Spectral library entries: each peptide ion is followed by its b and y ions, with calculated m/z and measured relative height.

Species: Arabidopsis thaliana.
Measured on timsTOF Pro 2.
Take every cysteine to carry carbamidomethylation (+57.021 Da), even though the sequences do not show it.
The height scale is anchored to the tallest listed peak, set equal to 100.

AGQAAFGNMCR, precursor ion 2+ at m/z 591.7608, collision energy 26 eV
257.124 38 b3
328.162 27 b4
335.150 34 y2
399.199 38 b5
466.190 6 y3
546.267 13 b6
580.233 14 y4
637.254 40 y5
784.323 100 y6
848.372 20 b9
855.360 61 y7
926.397 47 y8

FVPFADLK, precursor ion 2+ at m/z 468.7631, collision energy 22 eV
247.144 35 b2
260.197 61 y2
446.261 21 y4
593.329 100 y5
690.382 43 y6
789.451 25 y7

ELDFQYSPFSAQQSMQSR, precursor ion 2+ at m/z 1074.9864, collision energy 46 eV
521.250 23 y4
608.282 70 y5
736.341 82 y6
796.351 92 b6
864.399 100 y7
883.383 51 b7
935.436 48 y8
1022.468 68 y9
1127.504 75 b9
1266.590 46 y11
1285.573 56 b11
1353.622 9 y12